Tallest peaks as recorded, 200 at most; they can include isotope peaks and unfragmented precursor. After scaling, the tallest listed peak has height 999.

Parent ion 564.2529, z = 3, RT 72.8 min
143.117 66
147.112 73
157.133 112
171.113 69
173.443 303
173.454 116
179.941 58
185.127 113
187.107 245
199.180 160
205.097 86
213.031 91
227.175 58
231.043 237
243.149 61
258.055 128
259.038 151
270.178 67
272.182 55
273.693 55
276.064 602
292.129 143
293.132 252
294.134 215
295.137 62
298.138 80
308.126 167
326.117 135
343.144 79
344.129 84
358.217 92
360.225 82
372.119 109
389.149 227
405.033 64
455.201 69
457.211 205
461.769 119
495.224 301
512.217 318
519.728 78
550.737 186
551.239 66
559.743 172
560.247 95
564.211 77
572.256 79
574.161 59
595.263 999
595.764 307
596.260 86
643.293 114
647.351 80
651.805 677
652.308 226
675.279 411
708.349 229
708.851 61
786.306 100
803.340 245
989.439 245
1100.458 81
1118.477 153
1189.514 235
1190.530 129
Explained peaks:
ion	m/z
y1 +K	147.112
y2 +C(cm)	308.126
y3 +F	455.201
y4 +G	512.217
y5 +Y	675.279
y6 +Q	803.340
y7 +K(cm)	989.439
y7 2+	495.224
y8 +E	1118.477
y8 2+	559.743
y9 +A	1189.514
y9 2+	595.263
y10 2+ +L	651.805
y11 2+ +L	708.349
b2 +C(cm)N	276.064
b3 +L	389.149
y6-NH3	786.306
y8-H2O 2+	550.737
y10-NH3 2+	643.293
b2-H2O	258.055
b2-NH3	259.038
b3-NH3	372.119
internal LA-CO	157.133
internal LA	185.127
internal LL-CO	199.180
internal GF	205.097
internal LL	227.175
internal QY	292.129
y8-H2O 2+ isotope	551.239
y8 2+ isotope	560.247
y9 2+ isotope	595.764
y9 2+ 2nd isotope	596.260
y10 2+ isotope	652.308
y11 2+ isotope	708.851
Putative peptide: C(cm)NLLAEK(cm)QYGFC(cm)K
Posterior probability: 75%

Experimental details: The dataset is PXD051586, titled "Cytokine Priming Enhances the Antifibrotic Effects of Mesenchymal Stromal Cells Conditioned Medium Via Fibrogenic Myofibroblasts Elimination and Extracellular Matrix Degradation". Origin (species): Homo sapiens. Experimental condition: strain: adipose-derived mesenchymal stromal cells; material: conditioned medium; treatment: none (resting); extract: proteins retained on 3 kDa filter. The digesting enzyme was trypsin. MS instrument: Orbitrap Fusion.